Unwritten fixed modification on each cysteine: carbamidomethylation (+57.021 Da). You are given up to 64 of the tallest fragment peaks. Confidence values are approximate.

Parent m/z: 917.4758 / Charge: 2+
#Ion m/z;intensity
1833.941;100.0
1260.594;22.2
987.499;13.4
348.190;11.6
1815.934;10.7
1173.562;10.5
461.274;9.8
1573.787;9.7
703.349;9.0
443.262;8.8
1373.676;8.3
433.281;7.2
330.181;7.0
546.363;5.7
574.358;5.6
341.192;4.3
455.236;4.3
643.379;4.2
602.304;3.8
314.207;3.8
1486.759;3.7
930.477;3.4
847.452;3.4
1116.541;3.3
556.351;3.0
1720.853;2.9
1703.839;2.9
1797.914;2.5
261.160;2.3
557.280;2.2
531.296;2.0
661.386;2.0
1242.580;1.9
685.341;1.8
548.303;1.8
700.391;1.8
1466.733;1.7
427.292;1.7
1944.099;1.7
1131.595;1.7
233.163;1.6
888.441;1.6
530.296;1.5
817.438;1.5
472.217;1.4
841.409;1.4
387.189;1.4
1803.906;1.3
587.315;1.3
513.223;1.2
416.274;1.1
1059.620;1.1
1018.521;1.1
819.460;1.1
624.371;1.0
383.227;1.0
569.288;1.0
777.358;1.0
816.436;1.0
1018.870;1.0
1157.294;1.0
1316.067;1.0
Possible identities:
#1 IFSLLSGEGNITFNGHK (confident, 99%)
Elemental formula: C83H128N22O25; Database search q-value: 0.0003; Organism: Mus musculus
Assigned peaks: 233.16 is a2 | 261.16 is b2 | 314.21 is int(SLL) | 330.18 is b3-H2O | 341.19 is y3 | 348.19 is b3 | 387.19 is int(LSGE) | 433.28 is a4 | 443.26 is b4-H2O | 455.24 is y4 | 461.27 is b4 | 546.36 is a5 | 556.35 is b5-H2O | 574.36 is b5 | 602.30 is y5 | 643.38 is b6-H2O | 661.39 is b6 | 685.34 is y6-H2O | 703.35 is y6 | 816.44 is y7 | 819.46 is a8 | 847.45 is b8 | 930.48 is y8 | 987.50 is y9 | 1018.52 is b10 | 1116.54 is y10 | 1131.60 is b11 | 1173.56 is y11 | 1242.58 is y12-H2O | 1260.59 is y12 | 1373.68 is y13 | 1486.76 is y14 | 1573.79 is y15 | 1703.84 is y16-NH3 | 1720.85 is y16 | 1833.94 is parent

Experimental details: The sample is from Mus musculus. Sample conditions: treatment: proximity-dependent biotinylation of Lima1 interactors; extract: anti-biotin antibody enrichment of biotinylated peptides. The digesting enzyme was trypsin. Data acquired on timsTOF Pro. Multiply charged fragments may be listed at their singly charged m/z, since the data were charge-deconvoluted.